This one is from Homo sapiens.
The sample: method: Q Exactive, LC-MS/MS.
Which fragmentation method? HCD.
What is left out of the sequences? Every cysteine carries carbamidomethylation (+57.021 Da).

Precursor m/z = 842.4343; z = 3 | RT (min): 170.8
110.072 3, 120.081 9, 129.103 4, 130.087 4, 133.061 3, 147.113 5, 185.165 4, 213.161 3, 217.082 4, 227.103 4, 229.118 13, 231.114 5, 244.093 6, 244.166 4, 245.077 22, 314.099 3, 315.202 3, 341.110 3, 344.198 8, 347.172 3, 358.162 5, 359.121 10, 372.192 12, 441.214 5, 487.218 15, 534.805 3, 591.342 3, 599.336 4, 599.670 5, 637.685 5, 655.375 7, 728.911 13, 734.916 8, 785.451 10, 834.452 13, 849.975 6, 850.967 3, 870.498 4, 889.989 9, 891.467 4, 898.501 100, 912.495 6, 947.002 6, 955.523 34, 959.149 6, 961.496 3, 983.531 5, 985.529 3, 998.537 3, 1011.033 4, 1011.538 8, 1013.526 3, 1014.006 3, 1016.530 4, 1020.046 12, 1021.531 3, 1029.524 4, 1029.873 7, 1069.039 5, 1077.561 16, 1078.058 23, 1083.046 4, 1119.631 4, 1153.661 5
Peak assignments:
  147.11 y1
  912.50 y8
  534.81 y9^2
  591.34 y10^2
  655.38 y11^2
  728.91 y12^2
  785.45 y13^2
  849.98 y14^2
  898.50 y15^2
  955.52 y16^2
  1020.05 y17^2
  1077.56 y18^2
  372.19 b3
  487.22 b4
  129.10 y1-H2O
  130.09 y1-NH3
  889.99 y15-NH3^2
  947.00 y16-NH3^2
  1011.03 y17-H2O^2
  1011.54 y17-NH3^2
  1069.04 y18-NH3^2
  231.11 a2
  344.20 a3
  217.08 internal-DE-CO
  227.10 internal-PE
  229.12 internal-ID
  244.09 internal-EN
  245.08 internal-DE
  341.11 internal-DEN-H2O
  358.16 internal-IDE
  359.12 internal-DEN
  120.08 imm. F
  1078.06 y18^2 M+1
Plausible peptides: {"(-17.03)-QFIDENPELFQLRPAQNRAQK": 0.99}
Modified residues: cyclisation to pyroglutamate on the N-terminus; Calculated mass: 2524.2823 Da; Precursor error: -0.5 ppm; Bond coverage: 12 of 20; Protein match: Pyruvate carboxylase, mitochondrial (PC, P11498); Residues: 479-499; Species: Homo sapiens